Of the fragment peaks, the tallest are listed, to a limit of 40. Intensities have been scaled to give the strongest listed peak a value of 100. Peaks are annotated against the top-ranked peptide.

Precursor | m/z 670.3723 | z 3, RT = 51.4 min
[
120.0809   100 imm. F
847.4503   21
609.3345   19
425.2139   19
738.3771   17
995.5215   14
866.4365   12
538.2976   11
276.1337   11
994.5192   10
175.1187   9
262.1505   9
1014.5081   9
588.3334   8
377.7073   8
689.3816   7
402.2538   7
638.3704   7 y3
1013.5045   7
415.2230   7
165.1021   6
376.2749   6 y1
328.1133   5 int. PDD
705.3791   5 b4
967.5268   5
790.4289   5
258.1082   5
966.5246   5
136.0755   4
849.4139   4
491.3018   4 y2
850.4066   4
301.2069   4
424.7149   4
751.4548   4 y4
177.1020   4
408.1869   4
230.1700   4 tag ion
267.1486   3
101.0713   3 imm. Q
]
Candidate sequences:
1. (+229.16)-SLM(+15.99)QPDDLILFDK(+229.16) | 0.99
Share of listed intensity explained: 35%; Bond coverage: 5 of 12; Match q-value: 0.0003; Organism: Oceanidesulfovibrio marinus
Probable co-eluting peptide: (+229.16)-ATWTTGFFQEAIYSR/3 at m/z 669.68, with y1 175.1187, y2 262.1505, b2 402.2538, y3 425.2139, y4 538.2976, b3 588.3334, y5 609.3345, b4 689.3816, y6 738.3771, b5 790.4289, b6 847.4503, y7 866.4365, b7 994.5192, y8 1013.5045

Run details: Sample source (organism): Oceanidesulfovibrio marinus. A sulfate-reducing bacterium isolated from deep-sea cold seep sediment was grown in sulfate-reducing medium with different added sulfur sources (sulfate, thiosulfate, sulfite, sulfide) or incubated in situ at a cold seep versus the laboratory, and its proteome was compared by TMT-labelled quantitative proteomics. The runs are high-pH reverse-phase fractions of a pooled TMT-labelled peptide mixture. The sample: run type: fraction series; strain: CS1; material: cells. Digestion: trypsin. The spectra come from Q Exactive Plus, and fragmentation was by HCD.